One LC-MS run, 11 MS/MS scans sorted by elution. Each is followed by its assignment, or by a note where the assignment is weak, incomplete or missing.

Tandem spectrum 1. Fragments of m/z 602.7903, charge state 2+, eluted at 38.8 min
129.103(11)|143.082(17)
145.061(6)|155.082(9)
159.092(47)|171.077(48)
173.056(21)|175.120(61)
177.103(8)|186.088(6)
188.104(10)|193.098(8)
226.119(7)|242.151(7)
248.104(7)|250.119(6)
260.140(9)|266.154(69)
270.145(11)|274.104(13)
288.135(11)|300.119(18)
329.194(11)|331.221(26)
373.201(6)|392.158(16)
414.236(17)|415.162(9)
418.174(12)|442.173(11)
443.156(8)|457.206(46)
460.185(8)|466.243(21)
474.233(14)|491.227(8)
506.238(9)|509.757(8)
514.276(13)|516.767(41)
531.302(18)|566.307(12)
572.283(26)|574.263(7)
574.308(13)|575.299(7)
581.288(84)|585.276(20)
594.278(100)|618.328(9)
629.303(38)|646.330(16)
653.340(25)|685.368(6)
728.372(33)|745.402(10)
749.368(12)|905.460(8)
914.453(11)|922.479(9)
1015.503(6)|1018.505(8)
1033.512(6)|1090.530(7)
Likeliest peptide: (+43.01)-ETWVDAERR [probable, 85%]
Error: +2.3 ppm
Fragment ions:
129.103(11) ?|143.082(17) ?
145.061(6) a1|155.082(9) ?
159.092(47) imm(W)|171.077(48) ?
173.056(21) b1|175.120(61) y1
177.103(8) ?|186.088(6) ?
188.104(10) ?|193.098(8) ?
226.119(7) ?|242.151(7) ?
248.104(7) ?|250.119(6) ?
260.140(9) internal TW-CO|266.154(69) y4^2
270.145(11) ?|274.104(13) b2
288.135(11) internal TW|300.119(18) ?
329.194(11) ?|331.221(26) y2
373.201(6) y6^2|392.158(16) ?
414.236(17) ?|415.162(9) ?
418.174(12) ?|442.173(11) b3-H2O
443.156(8) ?|457.206(46) ?
460.185(8) b3|466.243(21) y7^2
474.233(14) ?|491.227(8) ?
506.238(9) ?|509.757(8) ?
514.276(13) y4-NH3|516.767(41) y8^2
531.302(18) y4|566.307(12) ?
572.283(26) ?|574.263(7) ?
574.308(13) ?|575.299(7) ?
581.288(84) ?|585.276(20) ?
594.278(100) p-NH3^2|618.328(9) ?
629.303(38) y5-NH3|646.330(16) y5
653.340(25) ?|685.368(6) ?
728.372(33) y6-NH3|745.402(10) y6
749.368(12) ?|905.460(8) ?
914.453(11) y7-NH3|922.479(9) ?
1015.503(6) y8-NH3|1018.505(8) ?
1033.512(6) ?|1090.530(7) ?

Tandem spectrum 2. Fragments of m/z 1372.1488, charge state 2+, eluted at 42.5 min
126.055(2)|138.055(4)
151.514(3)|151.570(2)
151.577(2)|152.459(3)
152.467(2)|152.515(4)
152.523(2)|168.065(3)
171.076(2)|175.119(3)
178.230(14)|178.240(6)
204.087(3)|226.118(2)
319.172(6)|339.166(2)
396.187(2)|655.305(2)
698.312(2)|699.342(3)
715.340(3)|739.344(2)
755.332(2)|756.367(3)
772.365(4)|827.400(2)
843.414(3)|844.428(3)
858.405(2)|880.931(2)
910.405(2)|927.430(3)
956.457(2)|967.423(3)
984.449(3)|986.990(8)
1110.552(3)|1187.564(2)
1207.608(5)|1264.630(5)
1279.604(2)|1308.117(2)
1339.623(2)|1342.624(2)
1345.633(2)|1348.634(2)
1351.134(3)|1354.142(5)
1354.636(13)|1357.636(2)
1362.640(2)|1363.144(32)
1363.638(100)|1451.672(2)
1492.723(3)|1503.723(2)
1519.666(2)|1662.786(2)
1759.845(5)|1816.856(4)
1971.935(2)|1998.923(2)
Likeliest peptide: QGPSGASGERGPP(+15.99)GPMGPPGLAGPP(+15.99)GESGR [possible, 45%] or QGPSGASGERGPP(+15.99)GPMGPP(+15.99)GLAGPPGESGR [unlikely, 25%]
The site of the modification is ambiguous.
Fragment ions (first sequence):
126.055(2) ?|138.055(4) ?
151.514(3) ?|151.570(2) ?
151.577(2) ?|152.459(3) ?
152.467(2) ?|152.515(4) ?
152.523(2) ?|168.065(3) ?
171.076(2) internal P(+15.99)G|175.119(3) y1
178.230(14) ?|178.240(6) ?
204.087(3) ?|226.118(2) internal AGP
319.172(6) y3|339.166(2) internal AGPP(+15.99)
396.187(2) ?|655.305(2) ?
698.312(2) y7-NH3|699.342(3) ?
715.340(3) y7|739.344(2) ?
755.332(2) y8-NH3|756.367(3) ?
772.365(4) y8|827.400(2) ?
843.414(3) ?|844.428(3) ?
858.405(2) ?|880.931(2) ?
910.405(2) b10-NH3|927.430(3) b10
956.457(2) a11|967.423(3) b11-NH3
984.449(3) b11|986.990(8) y21^2
1110.552(3) y12|1187.564(2) y26^2
1207.608(5) y13|1264.630(5) y14
1279.604(2) y28^2|1308.117(2) y29^2
1339.623(2) ?|1342.624(2) ?
1345.633(2) ?|1348.634(2) b15
1351.134(3) ?|1354.142(5) ?
1354.636(13) ?|1357.636(2) ?
1362.640(2) ?|1363.144(32) p-H2O^2
1363.638(100) p-NH3^2|1451.672(2) ?
1492.723(3) y16|1503.723(2) ?
1519.666(2) b17-NH3|1662.786(2) y18
1759.845(5) y19|1816.856(4) y20
1971.935(2) b22|1998.923(2) ?

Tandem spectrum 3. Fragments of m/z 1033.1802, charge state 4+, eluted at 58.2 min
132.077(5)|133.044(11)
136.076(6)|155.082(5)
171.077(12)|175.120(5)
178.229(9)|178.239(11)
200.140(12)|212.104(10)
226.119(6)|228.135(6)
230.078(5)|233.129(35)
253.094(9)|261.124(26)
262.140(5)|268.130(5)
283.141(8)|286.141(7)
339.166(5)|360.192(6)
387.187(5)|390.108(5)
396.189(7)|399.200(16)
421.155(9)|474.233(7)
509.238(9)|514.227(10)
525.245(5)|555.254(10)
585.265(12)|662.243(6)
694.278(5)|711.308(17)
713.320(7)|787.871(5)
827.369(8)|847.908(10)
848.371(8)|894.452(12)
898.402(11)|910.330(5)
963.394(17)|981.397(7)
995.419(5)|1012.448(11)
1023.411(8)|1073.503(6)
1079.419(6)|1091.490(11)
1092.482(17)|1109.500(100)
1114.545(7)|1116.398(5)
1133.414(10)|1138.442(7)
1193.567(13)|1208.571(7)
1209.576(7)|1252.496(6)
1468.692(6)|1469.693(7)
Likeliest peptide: IGDTC(+57.02)DNNQDIDEDGHQNNLDNC(+57.02)PYVPNANQADHDK(+4.03) [unlikely, 30%]
Fragment ions:
132.077(5) ?|133.044(11) imm(C(cam))
136.076(6) imm(Y)|155.082(5) ?
171.077(12) ?|175.120(5) ?
178.229(9) ?|178.239(11) ?
200.140(12) ?|212.104(10) ?
226.119(6) ?|228.135(6) ?
230.078(5) ?|233.129(35) ?
253.094(9) ?|261.124(26) ?
262.140(5) ?|268.130(5) b3-H2O
283.141(8) ?|286.141(7) b3
339.166(5) ?|360.192(6) ?
387.187(5) b4|390.108(5) ?
396.189(7) ?|399.200(16) ?
421.155(9) ?|474.233(7) ?
509.238(9) ?|514.227(10) ?
525.245(5) ?|555.254(10) ?
585.265(12) ?|662.243(6) b6
694.278(5) ?|711.308(17) ?
713.320(7) ?|787.871(5) ?
827.369(8) ?|847.908(10) ?
848.371(8) ?|894.452(12) ?
898.402(11) ?|910.330(5) ?
963.394(17) ?|981.397(7) ?
995.419(5) ?|1012.448(11) ?
1023.411(8) ?|1073.503(6) ?
1079.419(6) ?|1091.490(11) ?
1092.482(17) ?|1109.500(100) ?
1114.545(7) ?|1116.398(5) b10-NH3
1133.414(10) b10|1138.442(7) ?
1193.567(13) ?|1208.571(7) ?
1209.576(7) ?|1252.496(6) ?
1468.692(6) ?|1469.693(7) ?

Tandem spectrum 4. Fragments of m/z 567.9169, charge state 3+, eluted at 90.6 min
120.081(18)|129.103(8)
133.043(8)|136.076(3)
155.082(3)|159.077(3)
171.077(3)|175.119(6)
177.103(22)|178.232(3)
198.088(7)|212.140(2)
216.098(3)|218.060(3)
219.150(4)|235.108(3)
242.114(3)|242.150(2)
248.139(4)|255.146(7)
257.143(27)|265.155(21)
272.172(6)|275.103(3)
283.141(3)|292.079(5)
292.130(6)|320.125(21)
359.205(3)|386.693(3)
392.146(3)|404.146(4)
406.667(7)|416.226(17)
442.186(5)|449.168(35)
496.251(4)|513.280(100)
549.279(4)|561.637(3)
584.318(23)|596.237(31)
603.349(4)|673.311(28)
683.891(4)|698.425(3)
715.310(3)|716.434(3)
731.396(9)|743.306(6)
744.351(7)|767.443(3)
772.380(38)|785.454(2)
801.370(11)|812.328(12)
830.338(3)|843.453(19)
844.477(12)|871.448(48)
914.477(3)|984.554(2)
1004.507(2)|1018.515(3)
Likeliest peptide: (+57.02)-FDEFFSAGC(+57.02)APGSPR [likely, 75%]
Fragment ions:
120.081(18) imm(F)|129.103(8) ?
133.043(8) imm(C(cam))|136.076(3) ?
155.082(3) internal PG|159.077(3) internal SA
171.077(3) ?|175.119(6) y1
177.103(22) a1|178.232(3) ?
198.088(7) internal SAG-H2O|212.140(2) ?
216.098(3) internal SAG|218.060(3) internal GC(+57.02)
219.150(4) ?|235.108(3) internal FS
242.114(3) internal PGS|242.150(2) ?
248.139(4) y5-H2O^2|255.146(7) y2-NH3
257.143(27) y5^2|265.155(21) ?
272.172(6) y2|275.103(3) ?
283.141(3) ?|292.079(5) ?
292.130(6) a2|320.125(21) b2
359.205(3) y3|386.693(3) ?
392.146(3) internal DEF|404.146(4) ?
406.667(7) ?|416.226(17) y4
442.186(5) ?|449.168(35) b3
496.251(4) y5-NH3|513.280(100) y5
549.279(4) ?|561.637(3) ?
584.318(23) y6|596.237(31) b4
603.349(4) ?|673.311(28) ?
683.891(4) ?|698.425(3) ?
715.310(3) a5|716.434(3) ?
731.396(9) ?|743.306(6) b5
744.351(7) y7|767.443(3) ?
772.380(38) ?|785.454(2) ?
801.370(11) y8|812.328(12) b6-H2O
830.338(3) b6|843.453(19) ?
844.477(12) ?|871.448(48) ?
914.477(3) ?|984.554(2) ?
1004.507(2) ?|1018.515(3) ?

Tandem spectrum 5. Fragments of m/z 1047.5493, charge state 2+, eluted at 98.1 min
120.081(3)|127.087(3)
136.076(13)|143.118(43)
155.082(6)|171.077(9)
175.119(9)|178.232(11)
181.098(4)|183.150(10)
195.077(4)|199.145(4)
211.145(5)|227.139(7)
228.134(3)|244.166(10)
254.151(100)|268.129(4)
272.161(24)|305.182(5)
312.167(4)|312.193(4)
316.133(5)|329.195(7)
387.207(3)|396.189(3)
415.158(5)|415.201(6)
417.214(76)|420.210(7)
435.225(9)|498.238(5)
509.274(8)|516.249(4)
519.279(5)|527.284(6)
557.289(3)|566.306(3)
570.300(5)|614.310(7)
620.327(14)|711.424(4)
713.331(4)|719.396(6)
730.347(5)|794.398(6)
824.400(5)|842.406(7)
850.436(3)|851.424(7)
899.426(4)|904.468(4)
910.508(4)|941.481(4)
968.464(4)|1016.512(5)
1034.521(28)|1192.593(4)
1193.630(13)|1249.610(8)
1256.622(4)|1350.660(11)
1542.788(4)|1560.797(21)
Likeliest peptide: (+57.02)-ITYVPITGGTPSMVTVDGTK [likely, 75%]
Fragment ions:
120.081(3) ?|127.087(3) ?
136.076(13) imm(Y)|143.118(43) a1
155.082(6) ?|171.077(9) ?
175.119(9) ?|178.232(11) ?
181.098(4) ?|183.150(10) internal PI-CO
195.077(4) ?|199.145(4) ?
211.145(5) internal PI|227.139(7) ?
228.134(3) ?|244.166(10) a2
254.151(100) b2-H2O|268.129(4) ?
272.161(24) b2|305.182(5) y3
312.167(4) ?|312.193(4) internal PIT
316.133(5) internal PSM|329.195(7) ?
387.207(3) ?|396.189(3) ?
415.158(5) ?|415.201(6) internal PSMV
417.214(76) b3-H2O|420.210(7) y4
435.225(9) b3|498.238(5) ?
509.274(8) ?|516.249(4) internal PSMVT
519.279(5) y5|527.284(6) internal PITGGT
557.289(3) ?|566.306(3) ?
570.300(5) ?|614.310(7) ?
620.327(14) y6|711.424(4) ?
713.331(4) ?|719.396(6) y7
730.347(5) ?|794.398(6) ?
824.400(5) ?|842.406(7) ?
850.436(3) y8|851.424(7) ?
899.426(4) ?|904.468(4) ?
910.508(4) ?|941.481(4) ?
968.464(4) ?|1016.512(5) y10-H2O
1034.521(28) y10|1192.593(4) y12
1193.630(13) ?|1249.610(8) y13
1256.622(4) ?|1350.660(11) y14
1542.788(4) y16-H2O|1560.797(21) y16

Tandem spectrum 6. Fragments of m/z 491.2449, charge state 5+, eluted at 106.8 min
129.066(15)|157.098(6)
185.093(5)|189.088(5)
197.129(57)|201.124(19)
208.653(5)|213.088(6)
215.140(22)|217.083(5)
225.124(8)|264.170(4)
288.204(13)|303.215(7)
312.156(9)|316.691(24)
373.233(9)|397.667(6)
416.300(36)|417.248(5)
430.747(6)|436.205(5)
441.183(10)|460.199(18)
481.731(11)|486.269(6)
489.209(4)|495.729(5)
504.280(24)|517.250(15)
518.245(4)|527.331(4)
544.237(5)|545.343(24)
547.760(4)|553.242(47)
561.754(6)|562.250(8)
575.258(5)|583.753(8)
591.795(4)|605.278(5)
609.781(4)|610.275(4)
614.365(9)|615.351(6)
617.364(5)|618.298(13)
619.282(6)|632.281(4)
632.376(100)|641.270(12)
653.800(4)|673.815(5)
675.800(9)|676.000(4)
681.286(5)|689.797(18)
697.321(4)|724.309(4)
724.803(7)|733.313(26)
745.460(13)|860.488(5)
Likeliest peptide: EISPDTTLLDLQNNDISELRK + a calcium ion in place of two protons (+37.947 Da) (site open) [possible, 40%]
Fragment ions:
129.066(15) ?|157.098(6) ?
185.093(5) ?|189.088(5) ?
197.129(57) ?|201.124(19) ?
208.653(5) y3^2|213.088(6) ?
215.140(22) a2|217.083(5) ?
225.124(8) b2-H2O|264.170(4) y4-H2O^2
288.204(13) ?|303.215(7) y2
312.156(9) b3-H2O|316.691(24) y5^2
373.233(9) y6^2|397.667(6) ?
416.300(36) y3|417.248(5) ?
430.747(6) y7^2|436.205(5) ?
441.183(10) ?|460.199(18) ?
481.731(11) ?|486.269(6) internal SELR
489.209(4) ?|495.729(5) ?
504.280(24) ?|517.250(15) ?
518.245(4) ?|527.331(4) y4-H2O
544.237(5) ?|545.343(24) y4
547.760(4) ?|553.242(47) ?
561.754(6) ?|562.250(8) ?
575.258(5) ?|583.753(8) ?
591.795(4) ?|605.278(5) ?
609.781(4) ?|610.275(4) ?
614.365(9) y5-H2O|615.351(6) y5-NH3
617.364(5) ?|618.298(13) ?
619.282(6) ?|632.281(4) ?
632.376(100) y5|641.270(12) ?
653.800(4) ?|673.815(5) ?
675.800(9) ?|676.000(4) y17^3
681.286(5) ?|689.797(18) ?
697.321(4) ?|724.309(4) ?
724.803(7) ?|733.313(26) ?
745.460(13) y6|860.488(5) y7

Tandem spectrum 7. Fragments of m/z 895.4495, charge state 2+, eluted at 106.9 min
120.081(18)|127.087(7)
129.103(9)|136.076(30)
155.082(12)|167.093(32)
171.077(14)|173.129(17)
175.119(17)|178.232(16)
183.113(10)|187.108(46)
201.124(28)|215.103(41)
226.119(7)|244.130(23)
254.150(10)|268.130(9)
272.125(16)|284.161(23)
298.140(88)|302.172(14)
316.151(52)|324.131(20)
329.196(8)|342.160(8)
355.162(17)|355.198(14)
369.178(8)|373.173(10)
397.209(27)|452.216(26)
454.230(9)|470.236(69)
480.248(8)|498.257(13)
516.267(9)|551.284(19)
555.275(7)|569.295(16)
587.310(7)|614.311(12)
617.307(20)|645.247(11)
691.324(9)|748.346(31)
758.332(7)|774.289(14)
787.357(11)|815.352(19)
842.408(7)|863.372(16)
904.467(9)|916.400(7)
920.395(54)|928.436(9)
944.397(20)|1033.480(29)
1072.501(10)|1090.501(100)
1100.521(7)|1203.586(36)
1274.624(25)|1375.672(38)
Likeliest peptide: DVTVTAIGIGDMFH(+57.02)EK [possible, 60%] or DVTVTAIGIGDMFHE(+57.02)K [unlikely, 15%]
The site of the modification is ambiguous.
Fragment ions (first sequence):
120.081(18) imm(F)|127.087(7) ?
129.103(9) y1-H2O|136.076(30) ?
155.082(12) ?|167.093(32) ?
171.077(14) ?|173.129(17) internal VT-CO
175.119(17) ?|178.232(16) ?
183.113(10) internal VT-H2O|187.108(46) a2
201.124(28) internal VT|215.103(41) b2
226.119(7) ?|244.130(23) ?
254.150(10) ?|268.130(9) ?
272.125(16) ?|284.161(23) internal TVT-H2O
298.140(88) b3-H2O|302.172(14) internal TVT
316.151(52) b3|324.131(20) internal H(+57.02)E
329.196(8) ?|342.160(8) internal FH(+57.02)
355.162(17) ?|355.198(14) ?
369.178(8) ?|373.173(10) ?
397.209(27) b4-H2O|452.216(26) ?
454.230(9) ?|470.236(69) y3
480.248(8) ?|498.257(13) b5-H2O
516.267(9) b5|551.284(19) ?
555.275(7) ?|569.295(16) b6-H2O
587.310(7) b6|614.311(12) ?
617.307(20) y4|645.247(11) ?
691.324(9) ?|748.346(31) y5
758.332(7) ?|774.289(14) ?
787.357(11) ?|815.352(19) ?
842.408(7) ?|863.372(16) y6
904.467(9) ?|916.400(7) ?
920.395(54) y7|928.436(9) ?
944.397(20) ?|1033.480(29) y8
1072.501(10) ?|1090.501(100) y9
1100.521(7) ?|1203.586(36) y10
1274.624(25) y11|1375.672(38) y12

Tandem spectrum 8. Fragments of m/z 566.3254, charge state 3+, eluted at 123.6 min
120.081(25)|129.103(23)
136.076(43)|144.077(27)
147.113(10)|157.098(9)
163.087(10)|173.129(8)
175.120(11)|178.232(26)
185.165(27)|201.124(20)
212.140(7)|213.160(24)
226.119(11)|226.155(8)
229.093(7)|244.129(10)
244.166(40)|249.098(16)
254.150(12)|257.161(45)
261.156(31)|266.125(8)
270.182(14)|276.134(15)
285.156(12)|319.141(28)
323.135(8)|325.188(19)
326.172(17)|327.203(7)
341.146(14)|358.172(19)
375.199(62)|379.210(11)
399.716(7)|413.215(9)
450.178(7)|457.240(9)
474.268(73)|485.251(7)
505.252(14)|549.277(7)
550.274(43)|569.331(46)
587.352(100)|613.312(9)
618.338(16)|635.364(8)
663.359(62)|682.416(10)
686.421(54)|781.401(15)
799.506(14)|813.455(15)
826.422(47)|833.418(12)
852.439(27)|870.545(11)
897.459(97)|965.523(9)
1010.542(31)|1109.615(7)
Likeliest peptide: GQRNRPGMLVLTPTR via the M+1 peak [likely, 75%]
Fragment ions:
120.081(25) ?|129.103(23) ?
136.076(43) ?|144.077(27) ?
147.113(10) ?|157.098(9) ?
163.087(10) b3-NH3^2|173.129(8) ?
175.120(11) y1|178.232(26) ?
185.165(27) ?|201.124(20) ?
212.140(7) ?|213.160(24) ?
226.119(11) ?|226.155(8) ?
229.093(7) ?|244.129(10) ?
244.166(40) ?|249.098(16) ?
254.150(12) ?|257.161(45) ?
261.156(31) ?|266.125(8) ?
270.182(14) ?|276.134(15) ?
285.156(12) ?|319.141(28) ?
323.135(8) ?|325.188(19) ?
326.172(17) ?|327.203(7) ?
341.146(14) ?|358.172(19) ?
375.199(62) b7-NH3^2|379.210(11) ?
399.716(7) ?|413.215(9) ?
450.178(7) ?|457.240(9) y4-NH3
474.268(73) y4|485.251(7) ?
505.252(14) ?|549.277(7) ?
550.274(43) ?|569.331(46) ?
587.352(100) y5|613.312(9) ?
618.338(16) ?|635.364(8) ?
663.359(62) ?|682.416(10) ?
686.421(54) y6|781.401(15) ?
799.506(14) y7|813.455(15) ?
826.422(47) ?|833.418(12) ?
852.439(27) ?|870.545(11) ?
897.459(97) ?|965.523(9) ?
1010.542(31) b9|1109.615(7) ?

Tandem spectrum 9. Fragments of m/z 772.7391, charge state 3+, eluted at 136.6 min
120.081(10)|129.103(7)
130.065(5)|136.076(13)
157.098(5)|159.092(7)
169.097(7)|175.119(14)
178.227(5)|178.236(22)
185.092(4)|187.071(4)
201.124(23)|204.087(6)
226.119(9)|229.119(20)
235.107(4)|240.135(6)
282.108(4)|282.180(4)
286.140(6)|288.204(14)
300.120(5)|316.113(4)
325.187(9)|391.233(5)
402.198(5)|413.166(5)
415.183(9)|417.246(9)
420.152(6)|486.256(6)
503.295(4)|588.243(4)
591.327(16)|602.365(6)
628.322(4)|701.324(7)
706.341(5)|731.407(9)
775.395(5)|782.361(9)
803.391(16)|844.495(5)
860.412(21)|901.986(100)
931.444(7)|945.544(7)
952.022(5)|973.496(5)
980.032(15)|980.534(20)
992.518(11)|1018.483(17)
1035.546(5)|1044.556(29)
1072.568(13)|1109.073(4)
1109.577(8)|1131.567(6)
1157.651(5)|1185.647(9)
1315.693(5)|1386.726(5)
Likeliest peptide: not identified

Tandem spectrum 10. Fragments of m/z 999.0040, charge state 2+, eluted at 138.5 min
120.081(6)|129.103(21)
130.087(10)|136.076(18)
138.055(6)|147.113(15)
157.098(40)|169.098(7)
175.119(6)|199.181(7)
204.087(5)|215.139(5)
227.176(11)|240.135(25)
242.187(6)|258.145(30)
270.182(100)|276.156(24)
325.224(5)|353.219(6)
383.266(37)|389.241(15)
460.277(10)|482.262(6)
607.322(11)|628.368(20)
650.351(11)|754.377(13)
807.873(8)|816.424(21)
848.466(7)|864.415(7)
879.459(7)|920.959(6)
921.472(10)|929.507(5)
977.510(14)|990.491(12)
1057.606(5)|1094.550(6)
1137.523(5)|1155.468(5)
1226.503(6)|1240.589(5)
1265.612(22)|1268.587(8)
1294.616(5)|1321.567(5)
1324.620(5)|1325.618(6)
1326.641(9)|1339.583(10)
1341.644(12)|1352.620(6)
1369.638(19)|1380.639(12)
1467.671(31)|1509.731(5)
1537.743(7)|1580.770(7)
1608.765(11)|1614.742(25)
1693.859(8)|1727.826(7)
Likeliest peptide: VAVLPC(+57.02)SESTTC(+57.02)LFRTR [unlikely, 20%] or (+43.01)-IM(+15.99)KSNVGVALTFNC(+57.02)VER [unlikely, 5%]
The evidence is split between these peptides.
Fragment ions (first sequence):
120.081(6) imm(F)|129.103(21) ?
130.087(10) ?|136.076(18) ?
138.055(6) ?|147.113(15) ?
157.098(40) ?|169.098(7) ?
175.119(6) y1|199.181(7) ?
204.087(5) ?|215.139(5) ?
227.176(11) ?|240.135(25) ?
242.187(6) a3|258.145(30) ?
270.182(100) b3|276.156(24) ?
325.224(5) ?|353.219(6) ?
383.266(37) b4|389.241(15) ?
460.277(10) ?|482.262(6) ?
607.322(11) ?|628.368(20) ?
650.351(11) ?|754.377(13) ?
807.873(8) y13^2|816.424(21) ?
848.466(7) ?|864.415(7) y14^2
879.459(7) ?|920.959(6) ?
921.472(10) ?|929.507(5) ?
977.510(14) ?|990.491(12) p-NH3^2
1057.606(5) ?|1094.550(6) ?
1137.523(5) ?|1155.468(5) ?
1226.503(6) ?|1240.589(5) ?
1265.612(22) ?|1268.587(8) ?
1294.616(5) ?|1321.567(5) ?
1324.620(5) ?|1325.618(6) ?
1326.641(9) ?|1339.583(10) ?
1341.644(12) ?|1352.620(6) ?
1369.638(19) ?|1380.639(12) ?
1467.671(31) ?|1509.731(5) ?
1537.743(7) ?|1580.770(7) ?
1608.765(11) ?|1614.742(25) y13
1693.859(8) ?|1727.826(7) y14

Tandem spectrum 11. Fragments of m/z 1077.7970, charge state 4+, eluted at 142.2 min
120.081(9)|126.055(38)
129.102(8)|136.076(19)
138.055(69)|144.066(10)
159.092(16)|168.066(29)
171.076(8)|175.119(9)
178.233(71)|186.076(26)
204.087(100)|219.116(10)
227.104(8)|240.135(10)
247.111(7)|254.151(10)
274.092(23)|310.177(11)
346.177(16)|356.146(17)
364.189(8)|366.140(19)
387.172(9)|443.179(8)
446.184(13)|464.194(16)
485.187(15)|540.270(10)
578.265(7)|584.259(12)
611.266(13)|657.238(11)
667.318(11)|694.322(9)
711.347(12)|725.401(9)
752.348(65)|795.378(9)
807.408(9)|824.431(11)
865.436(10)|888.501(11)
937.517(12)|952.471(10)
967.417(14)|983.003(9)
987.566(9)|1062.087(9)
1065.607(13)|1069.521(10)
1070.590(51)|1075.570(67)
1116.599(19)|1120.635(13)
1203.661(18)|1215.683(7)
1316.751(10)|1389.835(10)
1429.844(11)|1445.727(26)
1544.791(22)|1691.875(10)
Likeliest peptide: VTYMTAQGDPEEEVIGTVM(+15.99)VPGSQNNLLLKPLLPDTEYK via the M+2 peak [likely, 65%] or VTYMTAQGDP(+15.99)EEEVIGTVMVPGSQNNLLLKPLLPDTEYK via the M+2 peak [unlikely, 25%]
The site of the modification is ambiguous.
Fragment ions (first sequence):
120.081(9) ?|126.055(38) ?
129.102(8) y1-H2O|136.076(19) imm(Y)
138.055(69) ?|144.066(10) ?
159.092(16) ?|168.066(29) ?
171.076(8) ?|175.119(9) ?
178.233(71) ?|186.076(26) ?
204.087(100) ?|219.116(10) ?
227.104(8) ?|240.135(10) ?
247.111(7) ?|254.151(10) internal VPG
274.092(23) ?|310.177(11) y2
346.177(16) b3-H2O|356.146(17) internal PEE
364.189(8) b3|366.140(19) ?
387.172(9) ?|443.179(8) internal PDTE
446.184(13) ?|464.194(16) ?
485.187(15) internal PEEE|540.270(10) y4
578.265(7) b5-H2O|584.259(12) internal PEEEV
611.266(13) ?|657.238(11) ?
667.318(11) b6|694.322(9) ?
711.347(12) ?|725.401(9) ?
752.348(65) y6|795.378(9) b7
807.408(9) ?|824.431(11) ?
865.436(10) y7|888.501(11) ?
937.517(12) ?|952.471(10) ?
967.417(14) b9|983.003(9) ?
987.566(9) ?|1062.087(9) y19-NH3^2
1065.607(13) ?|1069.521(10) ?
1070.590(51) y19^2|1075.570(67) y9
1116.599(19) ?|1120.635(13) ?
1203.661(18) y10|1215.683(7) ?
1316.751(10) y11|1389.835(10) ?
1429.844(11) y12|1445.727(26) ?
1544.791(22) ?|1691.875(10) ?

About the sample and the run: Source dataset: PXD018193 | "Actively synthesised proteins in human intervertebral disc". Sample species: Homo sapiens. Sample conditions: material: annulus fibrosus; clinical group: adolescent idiopathic scoliosis (young, non-degenerated); treatment: ex vivo explant culture with heavy arginine and lysine in hypoxia (1% oxygen); time: 7 days; medium: arginine- and lysine-free alpha-MEM with 10% dialysed FBS, Arg6 and Lys4. Protease: trypsin. Instrument = Orbitrap Fusion Lumos; fragmentation = HCD.